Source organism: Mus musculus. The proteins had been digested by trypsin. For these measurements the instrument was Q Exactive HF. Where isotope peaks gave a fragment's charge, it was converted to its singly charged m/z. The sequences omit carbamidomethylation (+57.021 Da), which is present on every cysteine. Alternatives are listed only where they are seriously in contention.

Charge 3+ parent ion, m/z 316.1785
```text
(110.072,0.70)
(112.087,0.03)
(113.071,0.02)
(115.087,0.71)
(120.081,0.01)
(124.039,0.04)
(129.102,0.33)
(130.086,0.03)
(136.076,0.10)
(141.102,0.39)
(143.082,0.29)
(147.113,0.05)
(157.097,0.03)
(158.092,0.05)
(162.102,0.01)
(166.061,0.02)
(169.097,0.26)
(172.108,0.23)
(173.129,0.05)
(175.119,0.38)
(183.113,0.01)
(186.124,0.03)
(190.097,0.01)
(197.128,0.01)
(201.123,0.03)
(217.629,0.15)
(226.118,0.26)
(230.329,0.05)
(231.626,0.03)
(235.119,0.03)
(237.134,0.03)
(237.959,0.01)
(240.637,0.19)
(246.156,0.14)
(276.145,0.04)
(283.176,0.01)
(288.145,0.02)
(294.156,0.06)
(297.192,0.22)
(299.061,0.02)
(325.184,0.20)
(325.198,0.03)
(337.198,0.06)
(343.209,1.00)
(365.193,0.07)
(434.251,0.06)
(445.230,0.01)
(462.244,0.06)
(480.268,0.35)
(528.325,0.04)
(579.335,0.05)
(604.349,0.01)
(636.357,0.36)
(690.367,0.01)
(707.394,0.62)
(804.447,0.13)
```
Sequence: AAPAGVHPAR - 0.99
PTMs: none
Molecular formula: C41H67N15O11
Mass error: -0.8 ppm
Cleavages seen: 8 of 9
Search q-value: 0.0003
Protein: ATP synthase F(1) complex catalytic subunit beta, mitochondrial (Atp5f1b, P56480)
Protein positions: 35-44
Stretches of unproven order: none
Assignments: 110.072 is imm. H, 112.087 is imm. R-NH3, 115.087 is a2+, 129.102 is int(GV-CO), 141.102 is int(AP-CO), 143.082 is b2+, 157.097 is int(GV), 158.092 is y1-NH3+, 169.097 is int(AP), 172.108 is y3++, 175.119 is y1+, 226.118 is int(PAG), 235.119 is int(HP), 237.134 is int(VH), 240.637 is y4++, 246.156 is y2+, 294.156 is int(GVH), 325.198 is y3-H2O+, 343.209 is y3+, 365.193 is int(AGVH), 462.244 is int(PAGVH), 480.268 is y4+, 579.335 is y5+, 636.357 is y6+, 690.367 is y7-NH3+, 707.394 is y7+, 804.447 is y8+